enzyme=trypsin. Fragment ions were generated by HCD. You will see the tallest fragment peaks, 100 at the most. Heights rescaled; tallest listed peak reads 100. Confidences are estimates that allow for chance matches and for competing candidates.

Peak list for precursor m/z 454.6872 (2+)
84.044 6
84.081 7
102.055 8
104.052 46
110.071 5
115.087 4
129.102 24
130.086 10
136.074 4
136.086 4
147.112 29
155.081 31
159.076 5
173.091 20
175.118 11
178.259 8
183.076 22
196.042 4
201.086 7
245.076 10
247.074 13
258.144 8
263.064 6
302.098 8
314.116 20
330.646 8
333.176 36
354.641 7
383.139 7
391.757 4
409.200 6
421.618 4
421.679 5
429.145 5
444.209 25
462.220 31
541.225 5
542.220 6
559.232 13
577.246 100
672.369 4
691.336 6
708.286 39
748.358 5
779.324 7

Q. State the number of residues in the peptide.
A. The peptide has 8 residues.

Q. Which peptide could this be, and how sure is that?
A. EAMDEGEK
Confidence: 99%
Also possible: none close

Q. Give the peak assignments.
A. 147.112 y1 +K; 333.176 y3 +GE; 462.220 y4 +E; 577.246 y5 +D; 708.286 y6 +M; 354.641 y6²⁺; 779.324 y7 +A; 201.086 b2 +EA; 129.102 y1-H2O; 130.086 y1-NH3; 258.144 y2-H2O; 444.209 y4-H2O; 559.232 y5-H2O; 183.076 b2-H2O; 314.116 b3-H2O; 429.145 b4-H2O; 102.055 a1; 173.091 a2; 245.076 internal DE; 247.074 internal MD; 302.098 internal DEG; 84.044 immonium E-H2O; 84.081 immonium K-NH3; 104.052 immonium M

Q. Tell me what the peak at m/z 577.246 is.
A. The ion observed at m/z 577.246 is y5. It represents the last 5 residues (DEGEK), charge 1+.

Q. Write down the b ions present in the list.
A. b2.